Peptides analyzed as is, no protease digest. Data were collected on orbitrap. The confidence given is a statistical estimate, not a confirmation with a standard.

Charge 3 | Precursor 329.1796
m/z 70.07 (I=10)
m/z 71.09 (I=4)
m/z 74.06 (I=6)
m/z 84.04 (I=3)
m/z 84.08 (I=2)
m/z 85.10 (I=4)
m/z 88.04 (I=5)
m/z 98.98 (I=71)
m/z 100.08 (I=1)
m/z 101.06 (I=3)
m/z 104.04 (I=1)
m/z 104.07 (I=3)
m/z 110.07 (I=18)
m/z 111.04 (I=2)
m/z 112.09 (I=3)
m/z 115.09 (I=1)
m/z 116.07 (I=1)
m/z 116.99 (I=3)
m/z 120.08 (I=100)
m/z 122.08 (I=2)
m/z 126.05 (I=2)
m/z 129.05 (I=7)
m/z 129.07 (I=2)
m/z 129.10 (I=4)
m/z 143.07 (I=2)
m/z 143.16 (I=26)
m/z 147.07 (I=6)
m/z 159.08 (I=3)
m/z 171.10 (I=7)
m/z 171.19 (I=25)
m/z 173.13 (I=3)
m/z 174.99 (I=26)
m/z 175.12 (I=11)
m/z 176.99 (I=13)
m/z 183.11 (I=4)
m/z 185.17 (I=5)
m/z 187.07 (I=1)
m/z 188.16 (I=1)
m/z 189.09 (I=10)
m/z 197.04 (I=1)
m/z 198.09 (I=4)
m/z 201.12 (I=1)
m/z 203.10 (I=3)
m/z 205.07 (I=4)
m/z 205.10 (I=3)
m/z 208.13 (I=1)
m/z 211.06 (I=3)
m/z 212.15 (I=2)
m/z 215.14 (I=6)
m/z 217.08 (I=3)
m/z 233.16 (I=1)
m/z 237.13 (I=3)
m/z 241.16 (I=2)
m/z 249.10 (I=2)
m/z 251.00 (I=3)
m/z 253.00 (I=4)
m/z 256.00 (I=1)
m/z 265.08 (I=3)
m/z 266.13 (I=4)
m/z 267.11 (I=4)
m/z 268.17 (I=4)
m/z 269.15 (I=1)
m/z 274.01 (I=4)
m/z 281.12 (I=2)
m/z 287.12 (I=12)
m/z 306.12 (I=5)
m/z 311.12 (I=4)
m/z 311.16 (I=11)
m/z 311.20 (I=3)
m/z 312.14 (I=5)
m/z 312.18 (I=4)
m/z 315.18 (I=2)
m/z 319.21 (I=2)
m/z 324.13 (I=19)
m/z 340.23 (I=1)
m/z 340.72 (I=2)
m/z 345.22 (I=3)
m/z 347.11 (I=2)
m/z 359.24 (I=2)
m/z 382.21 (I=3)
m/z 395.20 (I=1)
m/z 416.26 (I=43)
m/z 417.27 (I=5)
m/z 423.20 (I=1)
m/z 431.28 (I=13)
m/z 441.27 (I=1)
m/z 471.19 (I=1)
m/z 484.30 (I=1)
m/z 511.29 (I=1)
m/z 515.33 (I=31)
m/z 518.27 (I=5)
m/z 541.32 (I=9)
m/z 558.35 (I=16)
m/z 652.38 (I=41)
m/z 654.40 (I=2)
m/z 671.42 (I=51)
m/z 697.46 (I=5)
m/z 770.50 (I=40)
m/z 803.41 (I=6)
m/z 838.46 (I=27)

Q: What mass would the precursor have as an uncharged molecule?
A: It comes to 984.517 Da, via (m/z − 1.00728) × 3.

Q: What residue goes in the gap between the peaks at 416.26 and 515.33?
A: Observed 99.07, residue mass 99.07, matched to valine (V).

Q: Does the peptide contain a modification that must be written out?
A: The answer is no.

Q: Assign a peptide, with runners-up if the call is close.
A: FGEHVGALR, probability 0.98

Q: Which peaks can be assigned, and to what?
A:
175.12  y(1)
359.24  y(3)
416.26  y(4)
515.33  y(5)
652.38  y(6)
838.46  y(8)
205.10  b(2)
471.19  b(4)
382.21  y(7)-H2O++
306.12  internal GEH-H2O
324.13  internal GEH
423.20  internal GEHV
84.04  E-H2O immonium
110.07  H immonium
112.09  R-NH3 immonium
120.08  F immonium

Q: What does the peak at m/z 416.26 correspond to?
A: The annotation at m/z 416.26 is y(4), which stands for the last 4 residues (GALR), charge 1+.